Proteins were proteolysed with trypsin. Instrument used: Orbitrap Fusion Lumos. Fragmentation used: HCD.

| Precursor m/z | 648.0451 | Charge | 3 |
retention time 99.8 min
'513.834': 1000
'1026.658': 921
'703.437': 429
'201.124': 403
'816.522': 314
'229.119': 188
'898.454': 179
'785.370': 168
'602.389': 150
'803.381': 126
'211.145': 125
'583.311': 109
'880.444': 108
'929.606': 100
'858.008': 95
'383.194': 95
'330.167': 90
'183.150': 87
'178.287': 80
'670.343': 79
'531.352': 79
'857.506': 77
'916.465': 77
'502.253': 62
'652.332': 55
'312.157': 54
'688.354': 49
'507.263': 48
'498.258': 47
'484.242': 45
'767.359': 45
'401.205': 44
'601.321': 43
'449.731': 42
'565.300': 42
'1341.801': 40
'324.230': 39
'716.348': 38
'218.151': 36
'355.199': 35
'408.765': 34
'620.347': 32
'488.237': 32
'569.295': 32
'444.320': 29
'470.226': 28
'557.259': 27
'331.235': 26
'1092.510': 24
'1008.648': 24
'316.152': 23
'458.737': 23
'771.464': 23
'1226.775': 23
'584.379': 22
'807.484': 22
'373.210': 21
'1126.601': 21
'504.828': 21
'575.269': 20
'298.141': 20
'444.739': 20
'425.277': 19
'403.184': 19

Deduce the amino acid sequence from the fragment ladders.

Precursor m/z = 648.0451, charge = 3+, neutral mass = 1941.113 Da.

y ladder as read from the C-terminus, with water plus a proton (19.018) as the base:
y2 218.151: +199.133 = possibly A + K
y3 331.235: +113.084 = L/I
y4 444.320: +113.085 = L/I
y5 531.352: +87.032 = S
y6 602.389: +71.037 = A
y7 703.437: +101.048 = T
y8 816.522: +113.085 = L/I
y9 929.606: +113.084 = L/I
y10 1026.658: +97.052 = P
y12 1226.775: +200.117 = possibly L/I + S, or T + V
y13 1341.801: +115.026 = D
Intact peptide (MH+) less the final y ion: 600.32 = an unread stretch

b series | from N-terminus | start H+ (1.007):
b2 229.119: +228.112 = possibly D + L/I, or E + V, or M + P
b3 330.167: +101.048 = T
b4 401.205: +71.038 = A
b5 502.253: +101.048 = T
b6 601.321: +99.068 = V
b7 716.348: +115.027 = D
b8 803.381: +87.033 = S
b9 916.465: +113.084 = L/I
b11 1126.601: +210.136 = possibly L/I + P

These steps get as far as <228.112>TATVDSLPLLTASLL<199.133>, leaving the gaps open. Mass does not tell L from I, so L stands for either.

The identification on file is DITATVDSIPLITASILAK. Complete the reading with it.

DI weighs 228.111, for the gap of 228.112.
AK weighs 199.132, for the gap of 199.133.
Its calculated mass is 1941.103 Da, and the precursor gives 1941.113.

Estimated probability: 0.99
Peak labels:
513.83 y10²⁺
1026.66 y10
703.44 y7
201.12 a2
816.52 y8
229.12 b2
898.45 b9-H2O
785.37 b8-H2O
602.39 y6
803.38 b8
211.15 int IP
583.31 b6-H2O
929.61 y9
858.01 y17²⁺ M+1
383.19 b4-H2O
330.17 b3
183.15 int IP-CO
531.35 y5
857.51 y17²⁺
916.47 b9
502.25 b5
312.16 b3-H2O
688.35 a7
484.24 b5-H2O
401.21 b4
601.32 b6
1341.80 y13
324.23 int IPL
716.35 b7
218.15 y2
408.77 y8²⁺
444.32 y4
331.24 y3
1008.65 y10-H2O
316.15 int TVD
771.46 y15²⁺
1226.78 y12
584.38 y6-H2O
373.21 a4
1126.60 b11
504.83 y10-H2O²⁺
298.14 int TVD-H2O
425.28 int PLIT
403.18 int TVDS